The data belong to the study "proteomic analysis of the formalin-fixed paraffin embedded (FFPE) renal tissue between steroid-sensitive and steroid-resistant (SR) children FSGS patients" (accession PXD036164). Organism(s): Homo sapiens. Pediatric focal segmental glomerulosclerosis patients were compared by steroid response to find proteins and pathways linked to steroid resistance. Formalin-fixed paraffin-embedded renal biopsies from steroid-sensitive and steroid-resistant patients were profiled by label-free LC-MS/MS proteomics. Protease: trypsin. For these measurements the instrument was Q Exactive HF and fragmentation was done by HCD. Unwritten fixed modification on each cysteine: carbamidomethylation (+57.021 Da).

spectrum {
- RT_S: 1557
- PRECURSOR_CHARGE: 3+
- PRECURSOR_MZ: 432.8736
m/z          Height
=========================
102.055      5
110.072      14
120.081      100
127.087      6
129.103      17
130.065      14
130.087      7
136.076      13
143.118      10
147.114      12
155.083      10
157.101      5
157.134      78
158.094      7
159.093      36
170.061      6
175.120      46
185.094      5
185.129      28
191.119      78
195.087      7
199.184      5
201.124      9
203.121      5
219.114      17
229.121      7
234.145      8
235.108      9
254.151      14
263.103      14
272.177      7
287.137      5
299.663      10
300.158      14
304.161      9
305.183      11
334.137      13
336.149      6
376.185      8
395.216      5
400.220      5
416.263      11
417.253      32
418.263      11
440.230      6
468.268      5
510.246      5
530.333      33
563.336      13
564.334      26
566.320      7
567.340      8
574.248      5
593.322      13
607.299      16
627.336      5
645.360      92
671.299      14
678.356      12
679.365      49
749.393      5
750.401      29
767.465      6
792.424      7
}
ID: PGVWWPDM(+15.99)HR [moderate]
Measured neutral mass: 1295.599 Da
Peaks accounted for: H immonium 110.072; a2 127.087; b2 155.083; y1-NH3 158.094; W immonium 159.093; y1 175.120; b3 254.151; y5^2 336.149; y3-CH4SO 395.216; b4 440.230; y4-CH4SO 510.246; y4 574.248; y5-CH4SO 607.299; y5 671.299